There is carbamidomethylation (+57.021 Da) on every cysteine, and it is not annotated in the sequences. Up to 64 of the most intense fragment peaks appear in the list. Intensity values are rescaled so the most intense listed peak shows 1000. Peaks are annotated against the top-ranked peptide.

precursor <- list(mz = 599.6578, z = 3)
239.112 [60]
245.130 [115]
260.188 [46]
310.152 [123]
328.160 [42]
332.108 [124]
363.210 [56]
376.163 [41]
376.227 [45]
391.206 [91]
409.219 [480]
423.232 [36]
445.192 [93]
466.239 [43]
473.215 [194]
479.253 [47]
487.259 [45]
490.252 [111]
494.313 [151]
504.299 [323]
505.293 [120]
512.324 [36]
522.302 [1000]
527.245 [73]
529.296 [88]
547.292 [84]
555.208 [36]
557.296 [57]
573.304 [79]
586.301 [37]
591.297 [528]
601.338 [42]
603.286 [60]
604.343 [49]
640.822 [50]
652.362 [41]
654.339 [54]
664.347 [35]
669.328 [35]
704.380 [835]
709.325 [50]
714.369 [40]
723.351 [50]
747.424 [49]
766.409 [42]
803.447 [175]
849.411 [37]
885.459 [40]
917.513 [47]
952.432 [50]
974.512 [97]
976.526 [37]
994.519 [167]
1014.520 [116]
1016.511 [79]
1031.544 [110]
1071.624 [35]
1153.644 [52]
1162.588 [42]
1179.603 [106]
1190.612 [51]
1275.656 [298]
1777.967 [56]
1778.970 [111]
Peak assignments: 490.25: y4, 591.30: y5, 704.38: y6, 803.45: y7, 974.51: y9, 1031.54: y10, 1275.66: y12, 239.11: b2, 310.15: b3, 409.22: b4, 522.30: b5, 994.52: b10, 547.29: b11²⁺, 391.21: b4-H2O, 601.34: b6-H2O, 245.13: int PF, 328.16: int GGNV, 332.11: int TDD, 376.16: int FGGN, 445.19: int ITDD, 473.22: int PFGGN
Candidate: HTAVIPFGGNVITDDIK
Chance of being right: 99%
Also possible: none
Formula: C81H129N21O25; Theoretical neutral mass: 1795.9468 Da; Matched intensity: 64%; Protein match: Cell division protein FtsA (ftsA, A0A1M5FU04); Species: Flavobacterium johnsoniae; Observed mass: 1795.952 Da

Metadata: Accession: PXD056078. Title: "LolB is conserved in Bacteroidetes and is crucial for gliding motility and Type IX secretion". Species sampled: Flavobacterium johnsoniae. The enzyme used for digestion was trypsin. Analysis was carried out on timsTOF Pro.